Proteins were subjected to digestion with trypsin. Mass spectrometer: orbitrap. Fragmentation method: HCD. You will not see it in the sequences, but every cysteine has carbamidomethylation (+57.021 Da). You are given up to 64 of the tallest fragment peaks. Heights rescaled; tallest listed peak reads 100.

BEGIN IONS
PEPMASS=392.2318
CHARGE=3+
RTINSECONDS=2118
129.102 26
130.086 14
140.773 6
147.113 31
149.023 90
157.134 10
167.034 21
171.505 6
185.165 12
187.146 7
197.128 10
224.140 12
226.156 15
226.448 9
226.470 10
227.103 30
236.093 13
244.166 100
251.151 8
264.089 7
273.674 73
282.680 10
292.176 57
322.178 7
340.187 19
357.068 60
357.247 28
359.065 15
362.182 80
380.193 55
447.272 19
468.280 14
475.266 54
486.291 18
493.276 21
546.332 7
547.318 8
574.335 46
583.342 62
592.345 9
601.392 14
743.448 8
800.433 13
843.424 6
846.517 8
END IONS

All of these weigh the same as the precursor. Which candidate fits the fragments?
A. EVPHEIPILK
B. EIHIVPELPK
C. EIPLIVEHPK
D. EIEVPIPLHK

B, peptide EIHIVPELPK. Matched b and y fragment ions: 2 for A, 9 for B, 3 for C and 1 for D.

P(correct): 0.99
Peak labels: y1-H2O at 129.102, y1-NH3 at 130.086, y1 at 147.113, VP internal at 197.128, y2-H2O at 226.156, PE internal at 227.103, y2 at 244.166, IH internal at 251.151, y5++ at 292.176, PEL-H2O internal at 322.178, PEL internal at 340.187, y3 at 357.247, b3-H2O at 362.182, b3 at 380.193, HIVP internal at 447.272, y4-H2O at 468.280, b4-H2O at 475.266, y4 at 486.291, b4 at 493.276, b5-H2O at 574.335, y5 at 583.342, b5 at 592.345, b7-H2O at 800.433